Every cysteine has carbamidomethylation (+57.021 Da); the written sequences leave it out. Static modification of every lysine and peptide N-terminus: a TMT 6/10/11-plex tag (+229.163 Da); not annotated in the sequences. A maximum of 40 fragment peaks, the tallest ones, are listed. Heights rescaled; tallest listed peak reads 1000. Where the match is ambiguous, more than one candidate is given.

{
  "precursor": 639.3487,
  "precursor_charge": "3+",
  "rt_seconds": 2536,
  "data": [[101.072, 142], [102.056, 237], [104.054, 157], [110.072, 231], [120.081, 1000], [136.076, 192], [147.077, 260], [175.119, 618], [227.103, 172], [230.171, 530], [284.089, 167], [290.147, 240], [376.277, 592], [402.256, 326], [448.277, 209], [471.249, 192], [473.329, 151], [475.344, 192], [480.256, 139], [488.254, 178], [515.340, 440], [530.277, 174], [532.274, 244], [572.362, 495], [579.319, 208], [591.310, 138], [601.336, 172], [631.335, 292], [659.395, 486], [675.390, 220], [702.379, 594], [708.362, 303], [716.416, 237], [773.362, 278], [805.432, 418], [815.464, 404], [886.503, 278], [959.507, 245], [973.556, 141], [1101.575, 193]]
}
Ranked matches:
  TALGSGQDAALAVLEDR (confident)
Monoisotopic mass: 1915.0214 Da | Mass error: +1.5 ppm | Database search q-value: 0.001 | From protein: Proteasome subunit beta type-10 (PSMB10, P40306) | Organism: Homo sapiens | Observed mass: 1915.024 Da | Stretches of unproven order: T1-A2, Q7-D8, A12-V13, L14-E15
Marked peaks: 101.072 imm Q, 102.056 imm E, 175.119 y1, 230.171 cleaved tag, 290.147 y2, 402.256 b2, 515.340 b3, 532.274 y4, 572.362 b4, 659.395 b5, 702.379 y6, 716.416 b6, 815.464 y7, 886.503 y8, 959.507 b8, 1101.575 b10

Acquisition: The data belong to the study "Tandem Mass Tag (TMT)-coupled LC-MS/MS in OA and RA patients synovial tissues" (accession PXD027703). The sample derives from Homo sapiens. Sample details: run type: fraction series; material: synovial tissue; mixed groups: rheumatoid arthritis pools and osteoarthritis pools; extract: high pH reversed-phase peptide fraction. Digestion protease: trypsin. Acquisition: HCD on Q Exactive.